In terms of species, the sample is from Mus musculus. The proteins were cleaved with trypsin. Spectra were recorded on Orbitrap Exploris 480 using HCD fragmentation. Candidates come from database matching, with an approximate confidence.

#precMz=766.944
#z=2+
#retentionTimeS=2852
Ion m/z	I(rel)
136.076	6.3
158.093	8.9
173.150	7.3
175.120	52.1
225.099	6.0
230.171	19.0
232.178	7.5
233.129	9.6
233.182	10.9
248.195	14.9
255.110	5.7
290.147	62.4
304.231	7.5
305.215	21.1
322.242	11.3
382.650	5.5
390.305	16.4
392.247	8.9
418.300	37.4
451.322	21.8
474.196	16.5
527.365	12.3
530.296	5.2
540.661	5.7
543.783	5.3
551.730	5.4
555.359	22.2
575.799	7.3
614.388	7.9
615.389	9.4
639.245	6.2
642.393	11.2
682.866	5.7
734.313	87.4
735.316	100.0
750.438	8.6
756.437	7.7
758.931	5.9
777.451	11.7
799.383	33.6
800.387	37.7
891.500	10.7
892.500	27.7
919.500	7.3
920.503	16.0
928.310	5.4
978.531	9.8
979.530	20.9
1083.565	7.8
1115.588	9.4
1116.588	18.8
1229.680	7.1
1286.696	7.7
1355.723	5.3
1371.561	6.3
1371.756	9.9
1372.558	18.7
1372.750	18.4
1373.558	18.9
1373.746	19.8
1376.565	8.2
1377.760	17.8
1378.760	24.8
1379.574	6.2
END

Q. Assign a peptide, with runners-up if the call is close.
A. (tmtpro)-LHSNYYK(tmtpro), confident

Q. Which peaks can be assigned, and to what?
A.
136.076,imm. Y
305.215,cleaved tag
390.305,a1
418.300,b1
451.322,y1
527.365,a2
555.359,b2
614.388,y2
642.393,b3
756.437,b4
777.451,y3
891.500,y4
919.500,b5
978.531,y5
1115.588,y6